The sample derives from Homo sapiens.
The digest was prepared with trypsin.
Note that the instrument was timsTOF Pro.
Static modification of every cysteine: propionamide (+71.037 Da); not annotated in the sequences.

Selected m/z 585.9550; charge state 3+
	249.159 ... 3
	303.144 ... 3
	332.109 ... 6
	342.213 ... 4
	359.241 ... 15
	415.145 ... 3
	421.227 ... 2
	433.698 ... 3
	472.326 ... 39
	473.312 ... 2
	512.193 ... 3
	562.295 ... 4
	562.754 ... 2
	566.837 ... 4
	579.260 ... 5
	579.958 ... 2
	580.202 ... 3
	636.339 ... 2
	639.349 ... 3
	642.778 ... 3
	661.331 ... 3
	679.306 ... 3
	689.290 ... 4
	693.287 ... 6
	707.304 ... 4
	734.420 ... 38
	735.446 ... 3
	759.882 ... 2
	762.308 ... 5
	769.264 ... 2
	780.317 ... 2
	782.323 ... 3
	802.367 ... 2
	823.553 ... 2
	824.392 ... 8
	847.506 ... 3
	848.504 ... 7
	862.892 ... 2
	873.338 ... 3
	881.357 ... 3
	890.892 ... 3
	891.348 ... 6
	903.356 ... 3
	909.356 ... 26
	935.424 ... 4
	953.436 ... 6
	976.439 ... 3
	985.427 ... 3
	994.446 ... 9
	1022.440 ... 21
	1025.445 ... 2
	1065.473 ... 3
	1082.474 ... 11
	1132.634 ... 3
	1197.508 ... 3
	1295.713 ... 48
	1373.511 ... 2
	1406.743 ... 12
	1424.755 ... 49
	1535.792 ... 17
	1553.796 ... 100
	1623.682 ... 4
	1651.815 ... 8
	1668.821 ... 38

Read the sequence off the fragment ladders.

The neutral mass of the precursor (m/z 585.9550, 3+) is 1754.843 Da.

y ladder, starting at 19.018 for water plus a proton, read from the C-terminus:
y(n) 359.241: +340.223 = unidentified residues
y(n) 472.326: +113.085 = L/I
y(n) 734.420: +262.094 = perhaps D + F, or M + M (order unknown)
y(n) 847.506: +113.086 = L/I
y(n) 1132.634: +285.128 = perhaps E + R, or V + W (order unknown)
y(n) 1295.713: +163.079 = Y
y(n) 1424.755: +129.042 = E
y(n) 1553.796: +129.041 = E
y(n) 1668.821: +115.025 = D
Remainder from the last y ion to MH+: 87.03 = S

b fragments, read from the N-terminus, starting with one proton (1.007):
b(n) 332.109: +331.102 = unidentified residues
b(n) 780.317: +448.208 = unidentified residues
b(n) 909.356: +129.039 = E
b(n) 1022.440: +113.084 = L/I

From b 780.317, y 1132.634 and the neutral mass: 156.09 = R

These singly charged ions give only part of the sequence: SDEEYREL(262.094 Da)L(340.223 Da). Each L may be isoleucine.

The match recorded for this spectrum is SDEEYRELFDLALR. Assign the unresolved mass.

262.094: FD, 262.095 by calculation
340.223: ALR, 340.222 by calculation
The peptide's calculated mass is 1754.848 Da.

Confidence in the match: 99%
Peaks accounted for: y12 at 1553.796; y11 at 1424.755; y10 at 1295.713; y4 at 472.326; y13 at 1668.821; y6 at 734.420; b7 at 909.356; b8 at 1022.440; y12-H2O at 1535.792; y3 at 359.241; y11-H2O at 1406.743; a8 at 994.446; y13-NH3 at 1651.815; b3 at 332.109; b7-H2O at 891.348; b6-H2O at 762.308; y3-NH3 at 342.213; y9++ at 566.837; int(YREL) at 562.295; y9 at 1132.634; y10-H2O++ at 639.349; b10++ at 642.778; y7 at 847.506; b6 at 780.317; parent-H2O+++ at 579.958